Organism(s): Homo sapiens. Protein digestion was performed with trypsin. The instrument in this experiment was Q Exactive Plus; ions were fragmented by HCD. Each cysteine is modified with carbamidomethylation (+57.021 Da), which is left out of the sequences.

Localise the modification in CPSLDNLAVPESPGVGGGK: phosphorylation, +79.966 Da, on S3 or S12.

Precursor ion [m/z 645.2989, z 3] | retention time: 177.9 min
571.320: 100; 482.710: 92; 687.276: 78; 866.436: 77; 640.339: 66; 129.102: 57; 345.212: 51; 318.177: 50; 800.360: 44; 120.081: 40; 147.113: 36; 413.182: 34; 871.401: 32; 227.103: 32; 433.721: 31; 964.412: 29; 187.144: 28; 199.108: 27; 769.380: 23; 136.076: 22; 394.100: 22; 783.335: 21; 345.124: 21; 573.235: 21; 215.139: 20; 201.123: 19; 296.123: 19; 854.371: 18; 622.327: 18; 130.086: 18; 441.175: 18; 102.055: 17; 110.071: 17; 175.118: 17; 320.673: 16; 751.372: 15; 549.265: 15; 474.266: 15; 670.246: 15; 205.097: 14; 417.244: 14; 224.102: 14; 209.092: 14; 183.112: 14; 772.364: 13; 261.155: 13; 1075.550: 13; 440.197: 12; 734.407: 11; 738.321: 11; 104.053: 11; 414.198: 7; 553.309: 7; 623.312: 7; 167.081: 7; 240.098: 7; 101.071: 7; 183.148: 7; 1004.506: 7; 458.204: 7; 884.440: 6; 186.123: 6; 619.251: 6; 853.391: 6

It is on S12, making the peptide CPSLDNLAVPES(ph)PGVGGGK. When tested against y10²⁺ at 482.710, b6 at 687.276 and b7 at 800.360, the placement at S12 holds and the placement at S3 does not.

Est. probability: 0.99
Explained peaks: Imm-E = 102.055; y1-H2O = 129.102; y1-NH3 = 130.086; y1 = 147.113; int(SL-H2O) = 183.112; y2-H2O = 186.123; int(PE-CO) = 199.108; int(SL) = 201.123; int(PE-H2O) = 209.092; int(PE) = 227.103; y3 = 261.155; y4 = 318.177; y8-H3PO4²⁺ = 320.673; b3 = 345.124; int(PES(ph)) = 394.100; int(DNLA) = 414.198; y5 = 417.244; y10-H3PO4²⁺ = 433.721; b4-H2O = 440.197; b4 = 458.204; y6 = 474.266; y10²⁺ = 482.710; y7 = 571.320; b5 = 573.235; y8-H3PO4 = 640.339; b6-NH3 = 670.246; b6 = 687.276; y8 = 738.321; y9-H3PO4 = 769.380; a7 = 772.364; b7-NH3 = 783.335; b7 = 800.360; b8-H2O = 853.391; b8-NH3 = 854.371; y10-H3PO4 = 866.436; b8 = 871.401; y10 = 964.412